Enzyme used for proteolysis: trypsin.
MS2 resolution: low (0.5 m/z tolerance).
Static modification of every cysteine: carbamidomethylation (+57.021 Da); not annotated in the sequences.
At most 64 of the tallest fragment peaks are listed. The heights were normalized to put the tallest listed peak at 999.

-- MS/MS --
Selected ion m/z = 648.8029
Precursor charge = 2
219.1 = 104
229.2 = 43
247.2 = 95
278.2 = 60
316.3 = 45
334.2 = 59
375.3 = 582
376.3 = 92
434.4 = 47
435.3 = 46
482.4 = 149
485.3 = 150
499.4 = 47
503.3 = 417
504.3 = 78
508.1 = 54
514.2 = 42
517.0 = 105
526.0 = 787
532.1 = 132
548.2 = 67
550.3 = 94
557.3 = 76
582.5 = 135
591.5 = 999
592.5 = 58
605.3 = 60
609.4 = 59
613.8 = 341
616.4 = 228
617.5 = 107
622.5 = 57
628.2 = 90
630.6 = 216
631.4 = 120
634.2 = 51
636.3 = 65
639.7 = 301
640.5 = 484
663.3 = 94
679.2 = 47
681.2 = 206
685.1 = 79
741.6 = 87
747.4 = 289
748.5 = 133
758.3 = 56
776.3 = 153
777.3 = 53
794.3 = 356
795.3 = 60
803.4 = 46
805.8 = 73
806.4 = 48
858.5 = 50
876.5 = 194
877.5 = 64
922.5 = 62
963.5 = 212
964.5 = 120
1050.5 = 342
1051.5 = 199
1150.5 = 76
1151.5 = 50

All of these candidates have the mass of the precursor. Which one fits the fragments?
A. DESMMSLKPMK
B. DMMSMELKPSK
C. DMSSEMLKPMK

DMSSEMLKPMK, listed as C. The b and y ions that match come to 9 for A, 6 for B and 18 for C.

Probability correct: 99%
Interpreted peaks: 219.1 (a_2); 229.2 (b_2-H2O); 247.2 (b_2); 278.2 (y_2); 334.2 (b_3); 375.3 (y_3); 376.3 (y_3 M+1); 482.4 (y_8²⁺); 485.3 (y_4-H2O); 503.3 (y_4); 504.3 (y_4 M+1); 517.0 (y_9-H2O²⁺); 526.0 (y_9²⁺); 550.3 (b_5); 582.5 (y_10-H2O²⁺); 591.5 (y_10²⁺); 616.4 (y_5); 617.5 (y_5 M+1); 639.7 (precursor-H2O²⁺); 663.3 (b_6-H2O); 681.2 (b_6); 747.4 (y_6); 748.5 (y_6 M+1); 776.3 (b_7-H2O); 794.3 (b_7); 795.3 (b_7 M+1); 858.5 (y_7-H2O); 876.5 (y_7); 877.5 (y_7 M+1); 922.5 (b_8); 963.5 (y_8); 964.5 (y_8 M+1); 1050.5 (y_9); 1051.5 (y_9 M+1); 1150.5 (b_10); 1151.5 (b_10 M+1)